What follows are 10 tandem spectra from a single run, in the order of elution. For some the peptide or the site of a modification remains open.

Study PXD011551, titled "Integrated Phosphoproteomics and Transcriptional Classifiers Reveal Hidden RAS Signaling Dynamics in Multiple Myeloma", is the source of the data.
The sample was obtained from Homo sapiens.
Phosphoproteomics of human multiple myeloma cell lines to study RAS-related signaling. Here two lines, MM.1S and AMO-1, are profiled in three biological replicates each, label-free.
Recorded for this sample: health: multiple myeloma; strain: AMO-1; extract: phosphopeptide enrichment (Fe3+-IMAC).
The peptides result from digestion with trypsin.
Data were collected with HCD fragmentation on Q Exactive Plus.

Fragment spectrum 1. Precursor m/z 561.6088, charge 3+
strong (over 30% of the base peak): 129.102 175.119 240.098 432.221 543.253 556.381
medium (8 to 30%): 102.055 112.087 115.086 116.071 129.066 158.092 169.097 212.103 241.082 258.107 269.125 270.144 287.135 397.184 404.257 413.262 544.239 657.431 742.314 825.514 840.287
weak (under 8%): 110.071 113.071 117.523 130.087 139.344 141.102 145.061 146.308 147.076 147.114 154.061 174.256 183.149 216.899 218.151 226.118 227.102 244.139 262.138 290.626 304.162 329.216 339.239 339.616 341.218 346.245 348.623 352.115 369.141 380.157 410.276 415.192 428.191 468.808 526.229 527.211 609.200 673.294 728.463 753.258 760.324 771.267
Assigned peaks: y1 +K 147.114; y2 +A 218.151; y3 +K 346.245; y5 +PL 556.381; y6 +T 657.431; y6++ 329.216; y7 +A 728.463; y8 +P 825.514; y8++ 413.262; b2 +RS 244.139; b7 771.267; y1-H2O 129.102; y1-NH3 130.087; y8-H2O++ 404.257; b4-H3PO4 428.191; b5-H2O 609.200; b6-H2O++ 348.623; b7-H3PO4 673.294; b7-H2O 753.258; b8-H3PO4 760.324; b8-H2O 840.287; int(PAT) 270.144; int(PLK) 339.239; int(PLKA) 410.276; imm. R-NH3 112.087
Possible peptides:
- RSS(ph)DTSGSPATPLKAK | 0.80
- RS(ph)SDTSGSPATPLKAK | 0.10
- RSSDT(ph)SGSPATPLKAK | 0.05
Positional isomers that this scan does not fully resolve.

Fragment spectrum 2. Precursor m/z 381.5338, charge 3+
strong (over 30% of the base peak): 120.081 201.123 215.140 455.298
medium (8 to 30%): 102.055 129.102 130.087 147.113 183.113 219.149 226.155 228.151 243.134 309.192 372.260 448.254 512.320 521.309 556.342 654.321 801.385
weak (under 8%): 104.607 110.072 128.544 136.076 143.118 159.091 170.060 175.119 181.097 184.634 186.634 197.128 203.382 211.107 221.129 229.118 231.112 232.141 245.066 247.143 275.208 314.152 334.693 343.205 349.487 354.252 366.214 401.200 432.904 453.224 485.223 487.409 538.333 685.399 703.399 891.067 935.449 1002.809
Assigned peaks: y1 +K 147.113; y2 +K 275.208; y3 +P 372.260; y3++ 186.634; y5 +TT(ph) 654.321; y6 +F 801.385; y6++ 401.200; b2 +LE 243.134; y1-H2O 129.102; y1-NH3 130.087; y3-H2O 354.252; y4-H3PO4 455.298; y4-H3PO4++ 228.151; y5-H3PO4 556.342; a2 215.140; int(EV-CO) 201.123; int(EV-H2O) 211.107; int(VF-CO) 219.149; int(PK) 226.155; int(EV) 229.118; int(VF) 247.143; imm. E 102.055; imm. F 120.081
Possible peptides:
- LEVFTT(ph)PKK | 0.99

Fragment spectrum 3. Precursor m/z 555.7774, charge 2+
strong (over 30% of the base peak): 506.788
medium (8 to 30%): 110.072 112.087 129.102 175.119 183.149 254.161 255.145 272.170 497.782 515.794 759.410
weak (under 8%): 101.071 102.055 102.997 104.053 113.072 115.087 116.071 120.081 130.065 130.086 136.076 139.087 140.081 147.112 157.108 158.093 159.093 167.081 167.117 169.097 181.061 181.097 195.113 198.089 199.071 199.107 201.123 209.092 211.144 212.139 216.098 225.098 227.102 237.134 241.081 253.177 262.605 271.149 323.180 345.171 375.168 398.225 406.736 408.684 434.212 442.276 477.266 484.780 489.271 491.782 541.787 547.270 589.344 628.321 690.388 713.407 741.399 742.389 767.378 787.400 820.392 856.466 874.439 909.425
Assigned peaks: y1 +R 175.119; y2 +P 272.170; y4 +GI 442.276; y5 +F 589.344; y6 +T 690.388; b2 +RP 254.161; y1-H2O 157.108; y1-NH3 158.093; y2-NH3 255.145; y7-H3PO4 759.410; y8-H3PO4 856.466; b2-NH3 237.134; b3-H3PO4 323.180; b6-H3PO4 628.321; b7-H3PO4 741.399; precursor-H3PO4++ 506.788; int(IP-CO) 183.149; int(IP) 211.144; imm. R-NH3 112.087; imm. F 120.081
Possible peptides:
- RPS(ph)TFGIPR | 0.98

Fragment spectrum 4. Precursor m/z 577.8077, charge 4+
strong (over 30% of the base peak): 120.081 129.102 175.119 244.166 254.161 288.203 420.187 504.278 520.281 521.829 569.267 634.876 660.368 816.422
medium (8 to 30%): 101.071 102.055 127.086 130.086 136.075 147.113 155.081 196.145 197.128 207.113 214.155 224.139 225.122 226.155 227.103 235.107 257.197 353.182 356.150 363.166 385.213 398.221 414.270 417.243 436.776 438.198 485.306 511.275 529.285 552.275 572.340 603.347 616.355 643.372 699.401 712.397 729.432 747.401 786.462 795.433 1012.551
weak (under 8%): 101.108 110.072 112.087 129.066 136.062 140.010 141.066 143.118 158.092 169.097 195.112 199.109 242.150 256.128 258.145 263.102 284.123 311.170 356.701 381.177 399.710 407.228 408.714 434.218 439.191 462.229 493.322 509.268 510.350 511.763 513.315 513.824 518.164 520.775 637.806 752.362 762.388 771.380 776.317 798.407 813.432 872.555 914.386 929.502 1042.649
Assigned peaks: y1 +K 147.113; y2 +P 244.166; y4 +GL 414.270; y5 +A 485.306; y6 +S 572.340; y7 +A 643.372; b2 +KK 257.197; b2++ 129.102; b4 +PR 510.350; b8 872.555; b8++ 436.776; b9++ +L 493.322; b10 +G 1042.649; b10++ 521.829; b12++ +PE 634.876; b13++ +E 699.401; y1-NH3 130.086; y2-H2O 226.155; y8-H3PO4 712.397; y8-H3PO4++ 356.701; y9-H3PO4++ 407.228; b10-NH3++ 513.315; a1 101.108; int(ALG) 242.150; int(GPE) 284.123; int(PRPPPA) 616.355; imm. E 102.055; imm. R-NH3 112.087
Possible peptides:
- KKPRPPPALGPEETS(ph)ASAGLPK | 0.95

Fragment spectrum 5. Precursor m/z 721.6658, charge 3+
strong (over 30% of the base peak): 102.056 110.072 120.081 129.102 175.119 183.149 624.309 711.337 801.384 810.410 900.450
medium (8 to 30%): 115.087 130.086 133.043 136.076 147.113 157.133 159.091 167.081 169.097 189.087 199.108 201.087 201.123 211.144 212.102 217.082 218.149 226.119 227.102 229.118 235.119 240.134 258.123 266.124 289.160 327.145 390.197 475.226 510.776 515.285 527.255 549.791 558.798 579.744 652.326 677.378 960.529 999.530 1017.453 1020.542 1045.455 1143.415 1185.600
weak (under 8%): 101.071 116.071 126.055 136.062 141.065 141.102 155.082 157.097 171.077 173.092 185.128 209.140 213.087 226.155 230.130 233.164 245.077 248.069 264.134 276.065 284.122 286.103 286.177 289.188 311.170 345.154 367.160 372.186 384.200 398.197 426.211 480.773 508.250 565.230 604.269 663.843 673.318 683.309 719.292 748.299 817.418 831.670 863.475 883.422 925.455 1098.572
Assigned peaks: y1 +K 147.113; y3 +QD 390.197; y4 +H 527.255; y4++ 264.134; y5 +P 624.309; y6 +S 711.337; y7 +V 810.410; y9 +PL 1020.542; y9++ 510.776; b2 +SE 217.082; y1-H2O 129.102; y1-NH3 130.086; y3-H2O 372.186; b3-H3PO4 286.103; b9-H3PO4 1045.455; a2 189.087; imm. Q 101.071; imm. E 102.056; imm. H 110.072; imm. F 120.081
Possible peptides:
- SES(ph)PFRETEPLVSPHQDK | 0.90
- SESPFRET(ph)EPLVSPHQDK | 0.05
Positional isomers that this scan does not fully resolve.

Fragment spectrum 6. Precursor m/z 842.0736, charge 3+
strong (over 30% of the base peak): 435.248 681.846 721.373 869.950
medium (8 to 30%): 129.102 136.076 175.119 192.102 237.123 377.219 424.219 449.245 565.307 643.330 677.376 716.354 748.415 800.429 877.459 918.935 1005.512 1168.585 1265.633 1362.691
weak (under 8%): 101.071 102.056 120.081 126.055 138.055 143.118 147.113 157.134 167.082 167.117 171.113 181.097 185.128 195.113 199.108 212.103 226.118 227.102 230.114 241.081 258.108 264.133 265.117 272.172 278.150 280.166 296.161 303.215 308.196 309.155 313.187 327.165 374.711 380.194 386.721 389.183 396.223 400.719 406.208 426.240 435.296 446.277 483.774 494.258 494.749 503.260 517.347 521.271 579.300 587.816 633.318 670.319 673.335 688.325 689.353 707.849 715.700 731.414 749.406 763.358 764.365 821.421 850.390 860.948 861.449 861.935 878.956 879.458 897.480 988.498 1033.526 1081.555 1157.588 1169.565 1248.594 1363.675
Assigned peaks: y1 +R 175.119; y2 +K 303.215; y4 +TL 517.347; y5 +C(cam) 677.376; y6 +A 748.415; y6++ 374.711; y7 +E 877.459; y8 +Q 1005.512; y8++ 503.260; y9 +Y 1168.585; y10 +P 1265.633; y10++ 633.318; y11 +P 1362.691; y11++ 681.846; y15++ 918.935; b2 +YT 265.117; b6 688.325; y8-NH3 988.498; y8-H2O++ 494.258; y8-NH3++ 494.749; y10-NH3 1248.594; y11-NH3++ 673.335; y12-H3PO4++ 716.354; y14-H3PO4++ 821.421; y15-H3PO4++ 869.950; y19-H3PO4++ 1081.555; b6-H2O 670.319; a2 237.123; int(TPP-H2O) 278.150; int(TPP) 296.161; int(PPI) 308.196; int(PTQ-H2O) 309.155; int(PTQ) 327.165; int(PYQ) 389.183; int(PPTQ) 424.219; int(PPTQP) 521.271; imm. Q 101.071; imm. E 102.056; imm. Y 136.076
Possible peptides:
- YTPPTQPPIS(ph)PPYQEAC(cam)TLKR | 0.99

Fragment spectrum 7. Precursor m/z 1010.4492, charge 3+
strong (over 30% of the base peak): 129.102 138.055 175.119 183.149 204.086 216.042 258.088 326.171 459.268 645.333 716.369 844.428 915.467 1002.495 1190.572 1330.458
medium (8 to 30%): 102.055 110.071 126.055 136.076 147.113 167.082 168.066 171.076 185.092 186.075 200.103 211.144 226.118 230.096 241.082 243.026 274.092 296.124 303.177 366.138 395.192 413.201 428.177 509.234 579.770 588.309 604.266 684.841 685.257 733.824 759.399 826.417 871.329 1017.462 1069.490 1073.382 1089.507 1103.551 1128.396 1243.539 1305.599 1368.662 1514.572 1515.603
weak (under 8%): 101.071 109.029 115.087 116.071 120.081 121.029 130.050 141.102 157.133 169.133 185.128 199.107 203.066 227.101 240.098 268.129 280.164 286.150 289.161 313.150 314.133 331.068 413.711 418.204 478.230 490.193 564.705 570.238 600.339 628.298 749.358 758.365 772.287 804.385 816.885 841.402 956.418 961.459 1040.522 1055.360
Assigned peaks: y1 +R 175.119; y2 +Q 303.177; y4 +GV 459.268; y5 +E 588.309; y6 +G 645.333; y7 +A 716.369; y8 +Q 844.428; y9 +A 915.467; y10 +S 1002.495; y11 +T 1103.551; y12 +S 1190.572; y13 +D 1305.599; y15++ +PL 758.365; b2 +IA 185.128; b9 956.418; b10 +L 1069.490; b13 +YS(ph)D 1514.572; y2-NH3 286.150; y6-NH3 628.298; y8-H2O 826.417; y8-H2O++ 413.711; y15-H2O++ 749.358; y21-H3PO4++ 1089.507; a2 157.133; int(PSQ) 313.150; int(DPL) 326.171; int(PLDS) 413.201; int(PSQD) 428.177; int(PC(cam)PSQ) 570.238; int(PC(cam)PSQD) 685.257; imm. Q 101.071; imm. E 102.055; imm. Y 136.076
Possible peptides:
- IAPC(cam)PSQDSLYS(ph)DPLDSTSAQAGEGVQR | 0.70
- IAPC(cam)PSQDSLY(ph)SDPLDSTSAQAGEGVQR | 0.20
Positional isomers that this scan does not fully resolve.

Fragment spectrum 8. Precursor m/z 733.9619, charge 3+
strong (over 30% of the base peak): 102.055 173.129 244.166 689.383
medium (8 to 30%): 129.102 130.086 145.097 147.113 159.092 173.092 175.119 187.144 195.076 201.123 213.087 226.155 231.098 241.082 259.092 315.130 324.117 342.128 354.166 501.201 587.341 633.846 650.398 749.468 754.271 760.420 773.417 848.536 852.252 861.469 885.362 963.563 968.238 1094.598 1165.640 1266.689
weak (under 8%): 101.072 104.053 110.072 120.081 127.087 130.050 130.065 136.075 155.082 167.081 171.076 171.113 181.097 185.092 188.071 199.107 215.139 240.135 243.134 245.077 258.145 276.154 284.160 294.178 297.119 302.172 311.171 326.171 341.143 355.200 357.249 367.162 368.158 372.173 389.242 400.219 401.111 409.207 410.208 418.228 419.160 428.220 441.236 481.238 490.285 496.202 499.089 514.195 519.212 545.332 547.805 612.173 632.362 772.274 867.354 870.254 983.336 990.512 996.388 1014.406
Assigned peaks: y1 +K 147.113; y2 +P 244.166; y3 +I 357.249; y5 +TS 545.332; y6 +S 632.362; y7 +G 689.383; y8 +A 760.420; y9 +T 861.469; y10 +E 990.512; b2 +EE 259.092; b3 +L 372.173; b4 +M(ox) 519.212; b7 +S(ph)S(ph)D 968.238; y1-H2O 129.102; y1-NH3 130.086; y2-H2O 226.155; b2-H2O 241.082; b3-H2O 354.166; b4-H2O 501.201; b7-H3PO4 870.254; b8-H3PO4 983.336; a1 102.055; a2 231.098; int(TSI-H2O) 284.160; int(TSI) 302.172; imm. M 104.053
Possible peptides:
- EELM(ox)S(ph)S(ph)DLEETAGSTSIPK | 0.99

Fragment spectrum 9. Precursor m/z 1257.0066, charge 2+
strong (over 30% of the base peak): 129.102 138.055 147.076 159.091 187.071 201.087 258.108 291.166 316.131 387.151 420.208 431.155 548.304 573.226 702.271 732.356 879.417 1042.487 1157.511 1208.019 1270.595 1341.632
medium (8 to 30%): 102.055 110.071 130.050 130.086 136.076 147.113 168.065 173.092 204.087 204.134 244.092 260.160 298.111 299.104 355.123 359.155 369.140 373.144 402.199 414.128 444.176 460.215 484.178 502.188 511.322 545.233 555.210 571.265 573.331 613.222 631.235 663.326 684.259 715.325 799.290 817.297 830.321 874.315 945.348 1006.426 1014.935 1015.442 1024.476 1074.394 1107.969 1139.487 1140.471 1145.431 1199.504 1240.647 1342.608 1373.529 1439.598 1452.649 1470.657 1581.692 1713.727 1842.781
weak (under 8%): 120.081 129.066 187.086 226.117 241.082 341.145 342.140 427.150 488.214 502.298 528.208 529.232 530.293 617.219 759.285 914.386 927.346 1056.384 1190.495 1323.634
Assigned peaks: y1 +K 147.113; y2 +G 204.134; y3 +S 291.166; y4 +E 420.208; y5 +K 548.304; y6 +D 663.326; y7 +S(ph) 830.321; y9 +YF 1140.471; y12 +ALD 1439.598; b2 +AE 201.087; b3 +G 258.108; b4 +E 387.151; b5 +W 573.226; b6 +E 702.271; b7 +D 817.297; b8 +Q 945.348; b9 +E 1074.394; b10 +A 1145.431; b12 +LD 1373.529; y1-H2O 129.102; y1-NH3 130.086; y4-H2O 402.199; y5-H2O 530.293; y7-H3PO4 732.356; y8-H3PO4 879.417; y9-H3PO4 1042.487; y10-H3PO4 1157.511; y11-H3PO4 1270.595; y12-H3PO4 1341.632; y13-H3PO4 1470.657; y15-H3PO4 1713.727; y16-H3PO4 1842.781; y17-H3PO4++ 1014.935; y19-H3PO4++ 1107.969; b4-H2O 369.140; b5-H2O 555.210; b6-H2O 684.259; b7-H2O 799.290; b8-H2O 927.346; b9-H2O 1056.384; a2 173.092; a4 359.155; a5 545.233; precursor-H3PO4++ 1208.019; int(EG) 187.071; int(DQ) 244.092; int(WED) 431.155; imm. E 102.055; imm. F 120.081; imm. Y 136.076; imm. W 159.091; y17-H3PO4++ iso1 1015.442
Possible peptides:
- AEGEWEDQEALDYFS(ph)DKESGK | 0.99

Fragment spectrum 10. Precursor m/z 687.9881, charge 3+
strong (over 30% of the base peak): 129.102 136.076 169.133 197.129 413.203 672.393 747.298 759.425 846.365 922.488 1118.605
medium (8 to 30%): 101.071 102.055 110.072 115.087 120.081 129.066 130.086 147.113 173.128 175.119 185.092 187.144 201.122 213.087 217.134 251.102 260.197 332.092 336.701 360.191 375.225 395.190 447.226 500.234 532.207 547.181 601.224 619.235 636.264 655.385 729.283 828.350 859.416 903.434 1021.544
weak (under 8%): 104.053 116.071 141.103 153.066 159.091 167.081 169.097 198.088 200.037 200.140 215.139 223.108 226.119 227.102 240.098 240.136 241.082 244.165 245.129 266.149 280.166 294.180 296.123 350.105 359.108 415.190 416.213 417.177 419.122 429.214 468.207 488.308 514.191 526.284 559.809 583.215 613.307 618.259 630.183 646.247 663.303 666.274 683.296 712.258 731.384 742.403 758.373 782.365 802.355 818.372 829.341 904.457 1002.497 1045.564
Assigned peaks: y1 +K 147.113; y2 +L 260.197; y3 +D 375.225; y4 +I 488.308; y6 +PS 672.393; y6++ 336.701; y7 +S 759.425; y8 +Y 922.488; y10 +PV 1118.605; y10++ 559.809; b2 +SL 201.122; b5 +S(ph)M(ox)D 630.183; y1-H2O 129.102; y1-NH3 130.086; y7-NH3 742.403; b4-H3PO4 417.177; b5-H3PO4 532.207; b6-H3PO4 619.235; b7-H3PO4 747.298; b8-H3PO4 846.365; a2 173.128; int(PVY) 360.191; int(PSID) 413.203; int(PVYS) 447.226; int(PSIDL) 526.284; imm. Q 101.071; imm. M 104.053; imm. Y 136.076
Possible peptides:
- SLS(ph)M(ox)DSQVPVYSPSIDLK | 0.75
- S(ph)LSM(ox)DSQVPVYSPSIDLK | 0.15
Positional isomers that this scan does not fully resolve.